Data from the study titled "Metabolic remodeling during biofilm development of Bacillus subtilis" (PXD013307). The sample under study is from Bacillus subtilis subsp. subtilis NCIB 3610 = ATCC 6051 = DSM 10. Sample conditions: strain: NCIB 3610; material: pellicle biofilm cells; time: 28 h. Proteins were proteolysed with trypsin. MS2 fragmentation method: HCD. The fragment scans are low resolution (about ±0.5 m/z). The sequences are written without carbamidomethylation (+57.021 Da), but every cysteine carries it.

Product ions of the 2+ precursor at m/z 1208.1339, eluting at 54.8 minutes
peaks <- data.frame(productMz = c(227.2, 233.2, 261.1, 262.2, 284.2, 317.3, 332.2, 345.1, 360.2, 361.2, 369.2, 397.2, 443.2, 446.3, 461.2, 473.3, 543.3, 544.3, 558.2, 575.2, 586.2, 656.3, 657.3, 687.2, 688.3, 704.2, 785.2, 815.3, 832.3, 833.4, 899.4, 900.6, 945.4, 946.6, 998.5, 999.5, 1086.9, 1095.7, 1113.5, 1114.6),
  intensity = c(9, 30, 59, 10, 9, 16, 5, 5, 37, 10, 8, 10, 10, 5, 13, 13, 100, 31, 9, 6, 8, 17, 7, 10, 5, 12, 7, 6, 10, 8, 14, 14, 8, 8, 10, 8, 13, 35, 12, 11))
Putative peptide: LIPYVTNEQIMDVNELPEGIK (0.99)
PTMs: none
Theoretical neutral mass: 2414.2403 Da
Precursor mass error: +5.4 ppm
Bonds covered: 10 of 20
From protein: Major intracellular serine protease (isp, P11018)
Location: 7-27
Precursor neutral mass: 2414.253 Da
Annotated peaks:
mz,ion
227.2,b2
317.3,y3
446.3,y4
543.3,y5
544.3,y5 M+1
586.2,b5
656.3,y6
657.3,y6 M+1
785.2,y7
899.4,y8
998.5,y9
999.5,y9 M+1
1113.5,y10